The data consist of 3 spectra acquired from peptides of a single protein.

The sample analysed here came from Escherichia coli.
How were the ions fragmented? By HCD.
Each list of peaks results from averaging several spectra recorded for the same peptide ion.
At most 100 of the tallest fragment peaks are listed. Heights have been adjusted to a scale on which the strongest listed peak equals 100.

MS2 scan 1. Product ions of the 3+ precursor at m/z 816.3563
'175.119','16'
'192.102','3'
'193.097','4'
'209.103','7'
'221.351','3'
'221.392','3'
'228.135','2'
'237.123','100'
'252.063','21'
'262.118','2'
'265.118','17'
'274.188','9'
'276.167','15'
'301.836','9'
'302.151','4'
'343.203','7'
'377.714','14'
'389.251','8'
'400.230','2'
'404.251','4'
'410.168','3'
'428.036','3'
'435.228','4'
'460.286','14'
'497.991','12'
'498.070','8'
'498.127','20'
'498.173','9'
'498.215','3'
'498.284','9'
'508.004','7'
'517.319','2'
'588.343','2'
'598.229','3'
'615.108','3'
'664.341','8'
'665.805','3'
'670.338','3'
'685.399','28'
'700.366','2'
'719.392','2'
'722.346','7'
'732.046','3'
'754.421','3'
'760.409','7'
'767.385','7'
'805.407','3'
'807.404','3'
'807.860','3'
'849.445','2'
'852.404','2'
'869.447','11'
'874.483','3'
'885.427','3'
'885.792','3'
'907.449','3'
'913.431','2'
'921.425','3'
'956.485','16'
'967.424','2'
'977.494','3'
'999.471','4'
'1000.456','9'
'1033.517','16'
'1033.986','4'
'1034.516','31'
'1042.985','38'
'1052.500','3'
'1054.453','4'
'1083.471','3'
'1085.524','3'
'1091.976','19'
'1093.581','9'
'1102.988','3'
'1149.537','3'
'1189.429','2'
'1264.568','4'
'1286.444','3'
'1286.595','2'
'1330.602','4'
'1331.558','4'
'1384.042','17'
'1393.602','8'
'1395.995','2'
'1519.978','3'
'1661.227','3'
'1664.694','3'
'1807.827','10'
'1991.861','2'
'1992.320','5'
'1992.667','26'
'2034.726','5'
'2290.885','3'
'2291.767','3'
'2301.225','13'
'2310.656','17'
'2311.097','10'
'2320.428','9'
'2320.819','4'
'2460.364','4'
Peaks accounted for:
  175.119 y1
  237.123 a2
  265.118 b2
  276.167 y2
  343.203 y6++
  377.714 y7-H3PO4++
  389.251 y3
  400.230 SGVR internal
  435.228 y8-H3PO4++
  460.286 y4
  588.343 y5
  664.341 b6
  685.399 y6
  754.421 y7-H3PO4
  852.404 y7
  869.447 y8-H3PO4
  874.483 b8
  921.425 y16-H3PO4++
  956.485 y9-H3PO4
  967.424 y8
  999.471 y18-H3PO4++
  1034.516 b9
  1042.985 y19-H3PO4++
  1054.453 y9
  1083.471 y19-NH3++
  1085.524 y10-H3PO4
  1091.976 y19++
  1149.537 b10
  1264.568 b11
  1393.602 b12
  1664.694 b15-H3PO4
Proposed peptides: {"TYSGVRPLC[+57.0215]DDESDS[+79.9663]PQAITR": "99%"}

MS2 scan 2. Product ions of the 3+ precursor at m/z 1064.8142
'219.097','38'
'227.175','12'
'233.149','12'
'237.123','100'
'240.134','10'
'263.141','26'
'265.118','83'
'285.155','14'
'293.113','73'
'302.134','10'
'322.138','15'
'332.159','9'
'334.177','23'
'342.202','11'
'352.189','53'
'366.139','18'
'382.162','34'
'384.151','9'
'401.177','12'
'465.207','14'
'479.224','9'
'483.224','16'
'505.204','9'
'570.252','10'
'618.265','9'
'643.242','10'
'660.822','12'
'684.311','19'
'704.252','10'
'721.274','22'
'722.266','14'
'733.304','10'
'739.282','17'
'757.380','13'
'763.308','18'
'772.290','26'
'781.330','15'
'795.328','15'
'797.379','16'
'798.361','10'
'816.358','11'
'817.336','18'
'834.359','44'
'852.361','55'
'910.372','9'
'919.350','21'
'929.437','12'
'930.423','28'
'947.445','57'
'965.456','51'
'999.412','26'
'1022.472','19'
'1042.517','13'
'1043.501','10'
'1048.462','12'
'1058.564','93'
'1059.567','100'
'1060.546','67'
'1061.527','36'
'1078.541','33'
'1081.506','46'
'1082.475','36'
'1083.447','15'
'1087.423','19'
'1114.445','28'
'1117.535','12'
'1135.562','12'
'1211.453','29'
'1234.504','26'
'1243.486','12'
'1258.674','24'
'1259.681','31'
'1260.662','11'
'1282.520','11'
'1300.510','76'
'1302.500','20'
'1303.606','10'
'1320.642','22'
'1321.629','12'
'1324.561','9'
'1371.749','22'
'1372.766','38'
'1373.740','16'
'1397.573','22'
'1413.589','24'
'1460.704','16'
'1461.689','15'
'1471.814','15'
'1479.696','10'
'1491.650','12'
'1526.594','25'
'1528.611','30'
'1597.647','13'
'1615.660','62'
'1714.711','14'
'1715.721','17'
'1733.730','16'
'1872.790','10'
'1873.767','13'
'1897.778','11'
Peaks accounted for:
  219.097 y2
  227.175 LL internal
  237.123 a2
  265.118 b2
  285.155 LGN internal
  293.113 YE internal
  302.134 VSD internal
  322.138 b3
  382.162 y3
  505.204 b5-H2O
  721.274 b7-H2O
  722.266 b7-NH3
  739.282 b7
  795.328 y6
  834.359 b8-H2O
  852.361 b8
  947.445 b9-H2O
  965.456 b9
  999.412 y8
  1078.541 b10
  1114.445 y9
  1117.535 b11-H2O
  1135.562 b11
  1243.486 y10
  1300.510 y11
  1303.606 b13-NH3
  1320.642 b13
  1321.629 b13 iso1
  1413.589 y12
  1460.704 b15-H2O
  1461.689 b15-NH3
  1528.611 y13
  1597.647 y14-H2O
  1615.660 y14
  1714.711 y15
  1715.721 y15 iso1
  1872.790 y17
  1873.767 y17 iso1
Proposed peptides: {"TYGSNSELLLGNAGTVSDLGEDFGHEFYEA": "98%"}

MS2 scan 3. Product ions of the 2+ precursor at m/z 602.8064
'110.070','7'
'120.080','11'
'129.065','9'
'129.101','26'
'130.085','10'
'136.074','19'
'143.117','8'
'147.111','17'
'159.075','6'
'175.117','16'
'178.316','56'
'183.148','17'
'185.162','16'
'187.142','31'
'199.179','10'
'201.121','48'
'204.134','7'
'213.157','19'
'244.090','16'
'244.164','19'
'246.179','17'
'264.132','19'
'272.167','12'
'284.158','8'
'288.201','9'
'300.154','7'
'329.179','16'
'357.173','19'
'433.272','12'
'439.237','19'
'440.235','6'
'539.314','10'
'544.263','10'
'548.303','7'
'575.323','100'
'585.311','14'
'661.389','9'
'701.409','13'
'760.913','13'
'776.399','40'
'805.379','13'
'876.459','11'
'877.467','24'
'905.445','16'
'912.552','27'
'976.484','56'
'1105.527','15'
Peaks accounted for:
  129.101 y1-H2O
  130.085 y1-NH3
  147.111 y1
  201.121 a2
  300.154 b3
  433.272 y4
  544.263 y10-H2O++
  548.303 y5
  661.389 y6
  776.399 y7
  905.445 y8
  976.484 y9
  1105.527 y10
Proposed peptides: {"VEAEDIDTGKK": "99%"}

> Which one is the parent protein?
Aerobic glycerol-3-phosphate dehydrogenase (glpD, P13035).

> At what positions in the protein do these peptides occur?
VEAEDIDTGKK (184-194), TYSGVRPLCDDESDSPQAITR (312-332), TYGSNSELLLGNAGTVSDLGEDFGHEFYEA (420-449).

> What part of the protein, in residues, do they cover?
62 of the 501 residues, or 12%.